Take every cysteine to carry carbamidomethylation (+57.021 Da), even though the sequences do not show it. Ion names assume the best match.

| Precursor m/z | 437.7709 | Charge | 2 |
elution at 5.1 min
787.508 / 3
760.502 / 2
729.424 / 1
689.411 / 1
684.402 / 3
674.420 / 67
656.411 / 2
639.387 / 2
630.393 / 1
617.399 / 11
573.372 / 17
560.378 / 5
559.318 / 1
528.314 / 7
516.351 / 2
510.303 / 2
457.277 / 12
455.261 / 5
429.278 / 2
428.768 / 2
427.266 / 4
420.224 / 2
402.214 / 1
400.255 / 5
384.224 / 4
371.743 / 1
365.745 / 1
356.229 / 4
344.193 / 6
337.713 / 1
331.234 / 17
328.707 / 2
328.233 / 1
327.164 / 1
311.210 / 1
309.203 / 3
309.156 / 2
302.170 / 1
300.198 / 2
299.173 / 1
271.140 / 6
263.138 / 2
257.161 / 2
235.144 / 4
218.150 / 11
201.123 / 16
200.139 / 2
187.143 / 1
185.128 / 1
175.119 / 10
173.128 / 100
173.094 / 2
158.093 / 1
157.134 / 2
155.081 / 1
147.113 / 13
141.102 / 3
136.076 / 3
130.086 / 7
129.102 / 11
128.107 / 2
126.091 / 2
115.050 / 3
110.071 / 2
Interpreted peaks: 129.102 y1-H2O+, 130.086 y1-NH3+, 147.113 y1+, 157.134 int(LA-CO), 173.128 a2+, 185.128 int(LA), 200.139 y2-H2O+, 201.123 b2+, 218.150 y2+, 302.170 b3+, 328.233 int(K(gg)L-CO), 328.707 y5-H2O++, 331.234 y3+, 337.713 y5++, 344.193 int(TK(gg)), 356.229 int(K(gg)L), 427.266 int(K(gg)LA), 428.768 prec-H2O++, 457.277 int(LTK(gg)), 528.314 int(TK(gg)LA), 573.372 y4+, 639.387 b5-H2O+, 656.411 y5-H2O+, 674.420 y5+, 787.508 y6+
Top candidate: SLTK(gg)LAK, probability 0.99
Chemical formula: C38H71N11O12
Explained intensity: 75%
Bond coverage: 6 of 6
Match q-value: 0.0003
From protein: Cytochrome P450 2E1 (Cyp2e1, Q05421)
Protein's organism: Mus musculus
Observed mass: 873.527 Da

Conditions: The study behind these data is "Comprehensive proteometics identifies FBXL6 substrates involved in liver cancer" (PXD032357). This sample is of Mus musculus origin. Experimental condition: material: liver tissue; health: tumour-adjacent tissue. The enzyme used for digestion was trypsin. Precursors were fragmented using HCD; instrument: Orbitrap Fusion.